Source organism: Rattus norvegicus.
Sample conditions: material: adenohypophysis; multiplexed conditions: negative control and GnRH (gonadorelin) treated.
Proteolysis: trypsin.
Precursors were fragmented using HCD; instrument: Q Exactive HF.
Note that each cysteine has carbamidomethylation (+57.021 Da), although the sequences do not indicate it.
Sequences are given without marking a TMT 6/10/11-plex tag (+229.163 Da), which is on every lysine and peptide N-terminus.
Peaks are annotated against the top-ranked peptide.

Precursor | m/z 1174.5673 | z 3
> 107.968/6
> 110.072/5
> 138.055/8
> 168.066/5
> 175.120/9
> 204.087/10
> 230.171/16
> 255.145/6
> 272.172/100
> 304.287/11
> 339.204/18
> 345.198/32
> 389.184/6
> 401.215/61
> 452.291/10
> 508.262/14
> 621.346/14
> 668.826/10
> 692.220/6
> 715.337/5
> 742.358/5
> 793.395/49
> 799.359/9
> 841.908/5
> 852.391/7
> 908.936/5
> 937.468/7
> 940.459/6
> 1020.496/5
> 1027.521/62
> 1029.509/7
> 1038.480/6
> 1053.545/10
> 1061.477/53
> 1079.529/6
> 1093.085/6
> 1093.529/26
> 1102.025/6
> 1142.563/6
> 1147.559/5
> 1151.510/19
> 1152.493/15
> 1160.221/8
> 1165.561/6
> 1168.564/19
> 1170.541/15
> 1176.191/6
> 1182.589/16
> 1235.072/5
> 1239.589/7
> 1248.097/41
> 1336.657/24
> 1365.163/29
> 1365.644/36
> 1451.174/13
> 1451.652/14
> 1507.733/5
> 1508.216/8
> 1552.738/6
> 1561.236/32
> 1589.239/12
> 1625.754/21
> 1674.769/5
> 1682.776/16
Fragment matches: none
Suggested sequence: unknown
Observed mass: 3520.680 Da